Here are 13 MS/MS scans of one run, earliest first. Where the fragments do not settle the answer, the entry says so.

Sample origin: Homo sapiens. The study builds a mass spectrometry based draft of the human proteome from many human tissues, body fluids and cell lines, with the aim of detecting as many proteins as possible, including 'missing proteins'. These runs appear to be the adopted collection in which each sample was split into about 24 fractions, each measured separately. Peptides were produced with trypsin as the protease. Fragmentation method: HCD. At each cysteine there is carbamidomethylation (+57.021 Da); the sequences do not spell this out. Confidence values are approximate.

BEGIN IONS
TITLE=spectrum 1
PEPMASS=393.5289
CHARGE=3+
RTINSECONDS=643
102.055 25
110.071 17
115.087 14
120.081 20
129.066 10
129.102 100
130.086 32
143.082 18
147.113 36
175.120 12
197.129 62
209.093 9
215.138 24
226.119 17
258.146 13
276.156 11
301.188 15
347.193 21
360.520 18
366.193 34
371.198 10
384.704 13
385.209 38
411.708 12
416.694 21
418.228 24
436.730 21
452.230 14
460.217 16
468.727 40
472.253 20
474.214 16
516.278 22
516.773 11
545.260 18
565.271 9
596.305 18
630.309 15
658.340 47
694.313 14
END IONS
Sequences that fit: {"ELNKEM[+15.9949]AAEK": "almost certain"}
Measured neutral mass: 1177.565 Da
Explained peaks: 147.11 is y1, 276.16 is y2, 347.19 is y3, 418.23 is y4, 565.27 is y5, 694.31 is y6, 411.71 is y7^2+, 468.73 is y8^2+, 416.69 is b7^2+, 129.10 is y1-H2O, 130.09 is y1-NH3, 258.15 is y2-H2O, 630.31 is y6-CH4SO, 436.73 is y8-CH4SO^2+, 460.22 is y8-NH3^2+, 596.31 is b5-H2O, 102.06 is a1, 215.14 is a2

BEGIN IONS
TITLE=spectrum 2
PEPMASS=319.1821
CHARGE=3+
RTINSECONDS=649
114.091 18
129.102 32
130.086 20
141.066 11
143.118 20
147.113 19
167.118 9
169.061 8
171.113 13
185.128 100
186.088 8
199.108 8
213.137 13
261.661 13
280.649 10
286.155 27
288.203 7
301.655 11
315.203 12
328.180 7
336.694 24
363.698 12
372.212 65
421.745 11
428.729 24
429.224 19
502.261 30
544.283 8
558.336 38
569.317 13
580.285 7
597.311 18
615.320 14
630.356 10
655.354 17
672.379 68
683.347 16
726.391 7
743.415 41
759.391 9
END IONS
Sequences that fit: {"[+42.0106]-AVANSRPAK": "almost certain"}
Measured neutral mass: 954.524 Da
Explained peaks: 147.11 is y1, 315.20 is y3, 558.34 is y5, 672.38 is y6, 336.69 is y6^2+, 743.42 is y7, 372.21 is y7^2+, 421.75 is y8^2+, 129.10 is y1-H2O, 130.09 is y1-NH3, 655.35 is y6-NH3, 328.18 is y6-NH3^2+, 726.39 is y7-NH3, 363.70 is y7-NH3^2+, 185.13 is a2, 143.12 is internal-VA-CO, 171.11 is internal-VA, 186.09 is internal-AN, 429.22 is internal-ANSR

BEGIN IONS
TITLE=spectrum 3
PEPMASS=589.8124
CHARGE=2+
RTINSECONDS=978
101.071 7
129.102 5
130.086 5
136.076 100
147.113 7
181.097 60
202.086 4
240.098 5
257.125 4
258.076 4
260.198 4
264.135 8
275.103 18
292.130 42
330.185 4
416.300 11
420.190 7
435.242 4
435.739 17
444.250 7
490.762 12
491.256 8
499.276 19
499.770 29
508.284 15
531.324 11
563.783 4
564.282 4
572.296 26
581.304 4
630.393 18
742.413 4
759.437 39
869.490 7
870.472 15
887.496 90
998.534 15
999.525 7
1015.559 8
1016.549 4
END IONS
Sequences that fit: {"YQQEVDRIK": "almost certain"}
Measured neutral mass: 1177.610 Da
Explained peaks: 147.11 is y1, 260.20 is y2, 416.30 is y3, 531.32 is y4, 630.39 is y5, 759.44 is y6, 887.50 is y7, 444.25 is y7^2+, 1015.56 is y8, 508.28 is y8^2+, 292.13 is b2, 420.19 is b3, 129.10 is y1-H2O, 130.09 is y1-NH3, 742.41 is y6-NH3, 869.49 is y7-H2O, 870.47 is y7-NH3, 435.24 is y7-H2O^2+, 435.74 is y7-NH3^2+, 998.53 is y8-NH3, 499.28 is y8-H2O^2+, 499.77 is y8-NH3^2+, 275.10 is b2-NH3, 264.14 is a2, 581.30 is precursor-NH3^2+, 257.13 is internal-QQ, 101.07 is imm(Q), 136.08 is imm(Y)

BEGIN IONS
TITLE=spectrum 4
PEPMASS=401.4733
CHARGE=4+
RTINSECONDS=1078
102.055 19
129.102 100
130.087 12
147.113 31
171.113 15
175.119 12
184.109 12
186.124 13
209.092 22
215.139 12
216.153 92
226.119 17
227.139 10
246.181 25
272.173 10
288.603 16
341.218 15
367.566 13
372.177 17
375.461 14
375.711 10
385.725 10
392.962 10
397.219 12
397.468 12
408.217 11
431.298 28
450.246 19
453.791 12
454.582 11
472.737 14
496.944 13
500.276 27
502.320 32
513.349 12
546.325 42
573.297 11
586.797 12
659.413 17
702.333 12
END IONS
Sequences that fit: {"NKSDKLEELDGKVK": "almost certain"}
Measured neutral mass: 1601.864 Da
Explained peaks: 147.11 is y1, 246.18 is y2, 431.30 is y4, 216.15 is y4^2+, 546.33 is y5, 659.41 is y6, 496.94 is y13^3+, 573.30 is b5, 408.22 is b7^2+, 472.74 is b8^2+, 586.80 is b10^2+, 129.10 is y1-H2O, 130.09 is y1-NH3, 385.73 is y7-H2O^2+, 450.25 is y8-H2O^2+, 226.12 is b2-NH3, 397.22 is precursor-NH3^4+, 186.12 is internal-GK, 372.18 is internal-LEE, 102.06 is imm(E), 397.47 is precursor-NH3^4+ isotope

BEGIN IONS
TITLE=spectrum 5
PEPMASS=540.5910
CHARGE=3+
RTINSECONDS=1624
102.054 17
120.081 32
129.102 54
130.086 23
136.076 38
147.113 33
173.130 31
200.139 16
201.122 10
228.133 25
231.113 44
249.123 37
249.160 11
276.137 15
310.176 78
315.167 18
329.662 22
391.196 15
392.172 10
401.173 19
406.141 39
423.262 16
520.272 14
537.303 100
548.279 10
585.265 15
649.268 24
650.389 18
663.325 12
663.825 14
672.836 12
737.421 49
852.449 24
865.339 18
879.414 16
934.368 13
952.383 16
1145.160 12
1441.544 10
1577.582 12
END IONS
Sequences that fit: {"EFM[+15.9949]KDTDSINLYK": "almost certain"}
Measured neutral mass: 1618.751 Da
Explained peaks: 147.11 is y1, 310.18 is y2, 423.26 is y3, 537.30 is y4, 650.39 is y5, 737.42 is y6, 852.45 is y7, 129.10 is y1-H2O, 130.09 is y1-NH3, 663.33 is y11-H2O^2+, 406.14 is b3-H2O, 649.27 is b5-H2O, 865.34 is b7-H2O, 952.38 is b8-H2O, 102.05 is a1, 249.12 is a2, 200.14 is internal-IN-CO, 228.13 is internal-IN, 276.14 is internal-M[+15.9949]K, 315.17 is internal-SIN, 391.20 is internal-NLY, 120.08 is imm(F), 136.08 is imm(Y), 663.83 is y11-H2O^2+ isotope

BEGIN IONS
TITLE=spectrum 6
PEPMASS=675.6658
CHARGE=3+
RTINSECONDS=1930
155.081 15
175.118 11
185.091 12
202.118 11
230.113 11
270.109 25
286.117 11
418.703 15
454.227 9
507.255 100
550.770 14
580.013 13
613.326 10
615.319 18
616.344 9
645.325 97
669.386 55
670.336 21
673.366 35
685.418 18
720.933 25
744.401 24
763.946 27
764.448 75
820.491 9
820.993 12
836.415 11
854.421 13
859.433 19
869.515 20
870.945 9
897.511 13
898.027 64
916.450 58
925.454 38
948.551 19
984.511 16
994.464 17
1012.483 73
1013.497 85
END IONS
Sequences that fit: {"[+42.0106]-GWLRDPSASPGDAGEQAIR": "almost certain"}
Measured neutral mass: 2023.976 Da
Explained peaks: 175.12 is y1, 616.34 is y5, 673.37 is y6, 744.40 is y7, 859.43 is y8, 916.45 is y9, 1013.50 is y10, 507.26 is y10^2+, 550.77 is y11^2+, 286.12 is b2, 670.34 is b5, 854.42 is b7, 925.45 is b8, 1012.48 is b9, 836.42 is b7-H2O, 418.70 is b7-H2O^2+, 454.23 is b8-H2O^2+, 994.46 is b9-H2O, 155.08 is internal-PG, 185.09 is internal-PS, 270.11 is internal-PGD

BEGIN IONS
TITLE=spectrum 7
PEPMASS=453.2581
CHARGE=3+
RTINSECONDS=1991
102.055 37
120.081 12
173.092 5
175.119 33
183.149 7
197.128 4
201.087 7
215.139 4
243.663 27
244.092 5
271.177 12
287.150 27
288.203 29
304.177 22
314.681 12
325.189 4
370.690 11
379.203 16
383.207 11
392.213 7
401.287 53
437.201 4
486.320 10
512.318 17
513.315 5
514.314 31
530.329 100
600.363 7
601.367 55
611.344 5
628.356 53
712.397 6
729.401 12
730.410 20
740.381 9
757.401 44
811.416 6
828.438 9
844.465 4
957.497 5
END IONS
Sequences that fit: {"FRPLNEAEILR": "more likely than not", "FRPLNQ[+0.9840]AEILR": "less likely"}
Measured neutral mass: 1356.752 Da
Explained peaks (top candidate): 175.12 is y1, 288.20 is y2, 401.29 is y3, 530.33 is y4, 601.37 is y5, 730.41 is y6, 304.18 is b2, 514.31 is b4, 628.36 is b5, 314.68 is b5^2+, 757.40 is b6, 379.20 is b6^2+, 828.44 is b7, 271.18 is y2-NH3, 512.32 is y4-H2O, 712.40 is y6-H2O, 287.15 is b2-NH3, 370.69 is b6-NH3^2+, 811.42 is b7-NH3, 486.32 is a4, 600.36 is a5, 729.40 is a6, 173.09 is internal-EA-CO, 201.09 is internal-EA, 244.09 is internal-NE, 325.19 is internal-PLN, 102.06 is imm(E), 120.08 is imm(F)

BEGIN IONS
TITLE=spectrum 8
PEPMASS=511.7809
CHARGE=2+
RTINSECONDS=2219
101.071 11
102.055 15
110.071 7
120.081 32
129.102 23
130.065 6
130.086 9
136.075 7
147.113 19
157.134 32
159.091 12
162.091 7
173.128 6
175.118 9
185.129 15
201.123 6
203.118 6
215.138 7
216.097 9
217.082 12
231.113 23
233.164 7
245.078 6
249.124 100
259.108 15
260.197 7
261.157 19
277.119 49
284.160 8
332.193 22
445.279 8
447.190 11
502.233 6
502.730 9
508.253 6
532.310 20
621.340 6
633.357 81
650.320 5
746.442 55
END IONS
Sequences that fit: {"[+42.0106]-SFITSIANK": "almost certain"}
Measured neutral mass: 1021.547 Da
Explained peaks: 147.11 is y1, 261.16 is y2, 332.19 is y3, 445.28 is y4, 532.31 is y5, 633.36 is y6, 746.44 is y7, 277.12 is b2, 129.10 is y1-H2O, 130.09 is y1-NH3, 259.11 is b2-H2O, 102.06 is a1, 249.12 is a2, 157.13 is internal-IA-CO, 173.13 is internal-SI-CO, 185.13 is internal-IA, 201.12 is internal-SI, 215.14 is internal-IT, 120.08 is imm(F)

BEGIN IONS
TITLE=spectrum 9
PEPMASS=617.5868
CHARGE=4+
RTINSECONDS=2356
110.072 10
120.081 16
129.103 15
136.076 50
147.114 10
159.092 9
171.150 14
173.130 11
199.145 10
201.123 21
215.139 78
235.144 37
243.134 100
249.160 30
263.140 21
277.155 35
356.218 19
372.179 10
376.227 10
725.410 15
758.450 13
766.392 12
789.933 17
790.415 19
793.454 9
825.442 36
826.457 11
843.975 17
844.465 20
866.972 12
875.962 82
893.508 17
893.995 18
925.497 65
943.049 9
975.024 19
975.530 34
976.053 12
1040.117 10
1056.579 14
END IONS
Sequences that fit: {"LEIYVVTAEGLRPVKEVGM[+15.9949]YGK": "highly likely"}
Measured neutral mass: 2466.318 Da
Explained peaks: 147.11 is y1, 725.41 is y13^2+, 789.93 is y14^2+, 825.44 is y15^2+, 875.96 is y16^2+, 925.50 is y17^2+, 975.02 is y18^2+, 1056.58 is y19^2+, 243.13 is b2, 356.22 is b3, 129.10 is y1-H2O, 866.97 is y16-H2O^2+, 215.14 is a2, 171.15 is internal-VV-CO, 173.13 is internal-VT-CO, 199.15 is internal-VV, 201.12 is internal-VT, 235.14 is internal-YV-CO, 249.16 is internal-IY-CO, 263.14 is internal-YV, 277.16 is internal-IY, 376.23 is internal-IYV, 136.08 is imm(Y), 975.53 is y18^2+ isotope

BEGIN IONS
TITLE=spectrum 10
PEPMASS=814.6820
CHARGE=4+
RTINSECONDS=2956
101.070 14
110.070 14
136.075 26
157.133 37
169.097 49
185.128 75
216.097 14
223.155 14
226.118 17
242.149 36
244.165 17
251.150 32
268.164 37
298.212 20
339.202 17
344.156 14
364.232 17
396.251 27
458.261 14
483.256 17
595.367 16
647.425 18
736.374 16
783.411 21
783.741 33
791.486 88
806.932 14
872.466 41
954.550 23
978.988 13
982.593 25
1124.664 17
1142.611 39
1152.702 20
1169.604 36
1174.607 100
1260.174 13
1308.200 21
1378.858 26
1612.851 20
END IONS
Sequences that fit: {"ALLQSGAPAVPQLLHM[+15.9949]PDFEGLYPVHLAVR": "highly likely"}
Measured neutral mass: 3254.699 Da
Explained peaks: 595.37 is y5, 791.49 is y7, 396.25 is y7^2+, 954.55 is y8, 1124.66 is y10, 1612.85 is y14, 806.93 is y14^2+, 1174.61 is y20^2+, 783.41 is y20^3+, 1308.20 is y23^2+, 872.47 is y23^3+, 185.13 is b2, 298.21 is b3, 339.20 is y6-NH3^2+, 1142.61 is b22-H2O^2+, 157.13 is a2, 169.10 is internal-AP, 216.10 is internal-QS, 223.16 is internal-LH-CO, 226.12 is internal-PQ, 242.15 is internal-LQ, 251.15 is internal-LH, 268.16 is internal-PAV, 344.16 is internal-QSGA, 364.23 is internal-LLH, 101.07 is imm(Q), 110.07 is imm(H), 136.08 is imm(Y), 783.74 is y20^3+ isotope

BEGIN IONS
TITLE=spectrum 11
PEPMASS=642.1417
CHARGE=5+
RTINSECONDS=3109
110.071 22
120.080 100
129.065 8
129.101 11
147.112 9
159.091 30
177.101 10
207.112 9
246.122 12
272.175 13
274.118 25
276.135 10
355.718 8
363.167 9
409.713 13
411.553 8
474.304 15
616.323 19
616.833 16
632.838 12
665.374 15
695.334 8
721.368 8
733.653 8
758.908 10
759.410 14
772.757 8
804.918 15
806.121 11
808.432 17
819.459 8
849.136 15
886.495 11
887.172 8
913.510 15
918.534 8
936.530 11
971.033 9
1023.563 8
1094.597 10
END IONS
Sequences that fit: {"AGFSWIEVTFKN[+0.9840]PLVWVHASPEHVVVTR": "highly likely"}
Measured neutral mass: 3205.672 Da
Explained peaks: 474.30 is y4, 355.72 is y6^2+, 936.53 is y8, 1023.56 is y9, 1094.60 is y10, 616.32 is y11^2+, 758.91 is y13^2+, 808.43 is y14^2+, 913.51 is y16^2+, 971.03 is y17^2+, 806.12 is y21^3+, 849.14 is y22^3+, 129.07 is b2, 276.14 is b3, 363.17 is b4, 246.12 is internal-SW-CO, 274.12 is internal-SW, 110.07 is imm(H), 120.08 is imm(F), 159.09 is imm(W), 759.41 is y13^2+ isotope

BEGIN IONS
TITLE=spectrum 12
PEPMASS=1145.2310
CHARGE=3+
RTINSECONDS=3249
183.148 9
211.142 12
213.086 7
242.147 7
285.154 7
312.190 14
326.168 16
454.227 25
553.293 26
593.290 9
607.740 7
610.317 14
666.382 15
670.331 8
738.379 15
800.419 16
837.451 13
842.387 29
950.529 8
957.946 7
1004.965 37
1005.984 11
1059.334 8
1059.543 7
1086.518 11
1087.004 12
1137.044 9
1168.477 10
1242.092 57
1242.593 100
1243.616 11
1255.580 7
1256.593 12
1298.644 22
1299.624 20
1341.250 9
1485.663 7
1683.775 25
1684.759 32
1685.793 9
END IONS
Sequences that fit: {"GLNPDLQVIPLTYPLDPTTEHIYGDNFFSR isolated at M+1": "highly likely"}
Measured neutral mass: 3432.671 Da (M+1 peak)
Explained peaks: 670.33 is y5, 842.39 is y7, 1255.58 is y10, 1485.66 is y12, 1683.78 is y14, 1004.97 is y17^2+, 1086.52 is y18^2+, 1137.04 is y19^2+, 1242.09 is y21^2+, 1298.64 is y22^2+, 285.15 is b3, 610.32 is b6, 738.38 is b7, 837.45 is b8, 950.53 is b9, 593.29 is b6-NH3, 183.15 is internal-IP-CO, 211.14 is internal-IP, 213.09 is internal-PD, 242.15 is internal-LQ, 312.19 is internal-PLT, 326.17 is internal-PDL, 454.23 is internal-PDLQ, 666.38 is internal-PDLQVI, 1242.59 is y21^2+ isotope, 1256.59 is y10 isotope

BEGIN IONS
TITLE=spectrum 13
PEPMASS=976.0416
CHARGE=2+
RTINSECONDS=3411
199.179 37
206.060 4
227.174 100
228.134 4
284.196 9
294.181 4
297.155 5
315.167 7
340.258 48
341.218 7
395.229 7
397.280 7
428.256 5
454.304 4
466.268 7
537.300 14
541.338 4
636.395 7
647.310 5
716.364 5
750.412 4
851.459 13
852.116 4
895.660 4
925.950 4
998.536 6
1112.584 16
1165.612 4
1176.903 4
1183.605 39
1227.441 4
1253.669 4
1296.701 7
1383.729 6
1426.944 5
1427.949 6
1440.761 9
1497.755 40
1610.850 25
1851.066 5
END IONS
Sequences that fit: {"ILIIGGSIANFTNVAATFK isolated at M+1": "highly likely"}
Measured neutral mass: 1950.069 Da (M+1 peak)
Explained peaks: 294.18 is y2, 395.23 is y3, 466.27 is y4, 537.30 is y5, 750.41 is y7, 851.46 is y8, 998.54 is y9, 1112.58 is y10, 1183.61 is y11, 1296.70 is y12, 1383.73 is y13, 1440.76 is y14, 1497.76 is y15, 1610.85 is y16, 227.17 is b2, 340.26 is b3, 1165.61 is y11-H2O, 636.40 is b7-H2O, 199.18 is a2, 228.13 is internal-IGG, 284.20 is internal-IIG, 297.16 is internal-TNV-H2O, 315.17 is internal-TNV, 341.22 is internal-IIGG, 397.28 is internal-LIIG